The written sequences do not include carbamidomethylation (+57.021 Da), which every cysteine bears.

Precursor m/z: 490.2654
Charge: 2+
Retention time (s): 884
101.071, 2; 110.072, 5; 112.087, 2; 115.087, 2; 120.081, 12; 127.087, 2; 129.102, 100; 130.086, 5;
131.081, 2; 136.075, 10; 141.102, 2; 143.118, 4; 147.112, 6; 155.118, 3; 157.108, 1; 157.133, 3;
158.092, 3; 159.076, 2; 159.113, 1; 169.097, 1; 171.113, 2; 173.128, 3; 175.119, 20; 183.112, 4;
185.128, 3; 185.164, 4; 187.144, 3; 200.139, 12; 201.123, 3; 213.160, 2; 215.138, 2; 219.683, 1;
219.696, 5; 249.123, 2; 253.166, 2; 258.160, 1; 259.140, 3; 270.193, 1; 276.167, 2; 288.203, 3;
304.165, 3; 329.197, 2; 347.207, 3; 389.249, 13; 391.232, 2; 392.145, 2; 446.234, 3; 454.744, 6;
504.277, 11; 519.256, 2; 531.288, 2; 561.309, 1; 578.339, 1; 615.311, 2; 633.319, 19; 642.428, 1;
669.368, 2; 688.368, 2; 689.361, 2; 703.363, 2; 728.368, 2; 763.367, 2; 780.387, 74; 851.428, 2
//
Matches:
1) KAFELSER (confidence 99%)
Mods: none
Calculated mass: 978.5134 Da
Error: +2.9 ppm
Bonds covered: 6 of 7
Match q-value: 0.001
Observed mass: 978.516 Da
Interpreted peaks:
mz,ion
112.087,imm(R-NH3)
120.081,imm(F)
157.108,y1-H2O
158.092,y1-NH3
173.128,LS-CO internal
175.119,y1
183.112,b2-NH3
200.139,b2
201.123,LS internal
304.165,y2
329.197,b3-H2O
347.207,b3
504.277,y4
615.311,y5-H2O
633.319,y5
763.367,y6-NH3
780.387,y6
851.428,y7

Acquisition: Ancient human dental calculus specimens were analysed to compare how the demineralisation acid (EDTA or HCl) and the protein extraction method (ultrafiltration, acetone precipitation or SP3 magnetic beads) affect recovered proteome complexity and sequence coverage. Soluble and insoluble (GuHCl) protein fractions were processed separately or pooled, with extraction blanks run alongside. The sample: organism: Homo sapiens; material: ancient dental calculus; protein fraction: insoluble (GuHCl). Enzyme used for proteolysis: trypsin.